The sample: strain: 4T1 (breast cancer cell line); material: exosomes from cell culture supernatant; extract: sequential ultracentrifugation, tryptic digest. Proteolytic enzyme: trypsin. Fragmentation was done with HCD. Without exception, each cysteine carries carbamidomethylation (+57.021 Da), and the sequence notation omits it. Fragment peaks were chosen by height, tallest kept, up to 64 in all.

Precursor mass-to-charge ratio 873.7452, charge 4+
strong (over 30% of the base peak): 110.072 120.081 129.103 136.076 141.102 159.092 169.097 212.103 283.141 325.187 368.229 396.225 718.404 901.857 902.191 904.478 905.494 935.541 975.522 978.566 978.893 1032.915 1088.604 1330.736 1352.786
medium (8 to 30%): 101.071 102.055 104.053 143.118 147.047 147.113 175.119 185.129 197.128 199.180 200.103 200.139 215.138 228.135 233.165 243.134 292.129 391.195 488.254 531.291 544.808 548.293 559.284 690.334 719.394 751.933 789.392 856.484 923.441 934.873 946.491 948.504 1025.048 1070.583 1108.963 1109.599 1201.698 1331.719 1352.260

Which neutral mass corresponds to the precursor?
Take the m/z, subtract 1.00728, multiply what remains by 4, and you get 3490.952 Da.

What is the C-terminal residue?
Lysine (K)

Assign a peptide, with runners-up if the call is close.
APNLYMVPQGIRPVVQLTAIEILAWGLRNMK (prob. 99%)

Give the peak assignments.
902.191 = y24+++ iso1 | 136.076 = immonium Y | 283.141 = b3 | 975.522 = y8 | 904.478 = y7 | 159.092 = immonium W | 212.103 = internal-PN | 1032.915 = y27+++ | 901.857 = y24+++ | 1088.604 = y9 | 718.404 = y6 | 141.102 = a2 | 325.187 = internal-PNL | 396.225 = b4 | 368.229 = a4 | 169.097 = b2 | 1330.736 = y11 | 129.103 = y1-H2O | 978.566 = y17++ | 200.139 = internal-NL-CO | 147.113 = y1 | 228.135 = internal-NL | 215.138 = internal-LT | 1201.698 = y10 | 934.873 = y25+++ | 856.484 = y15-NH3++ | 531.291 = a5 | 559.284 = b5 | 197.128 = internal-VP | 488.254 = y8++ | 789.392 = b7 | 101.071 = immonium Q | 243.134 = internal-IE | 1352.260 = y24++ | 690.334 = b6 | 102.055 = immonium E | 185.129 = internal-AI | 719.394 = b13++ | 104.053 = immonium M | 548.293 = y4 | 544.808 = y9++

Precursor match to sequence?
The deviation from the calculated m/z of 873.7400 is +6.0 ppm.

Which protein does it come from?
Myoferlin (MYOF, Q9NZM1, Homo sapiens), residues 1287 to 1317; it is shared, with other genes numbering 1.

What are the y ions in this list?
y1, y4, y6, y7, y8, y9, y10, y11, y17, y24, y25 and y27.

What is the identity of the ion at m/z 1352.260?
m/z 1352.260 is assigned as y24++, that is, the last 24 residues (PQGIRPVVQLTAIEILAWGLRNMK), charge 2+.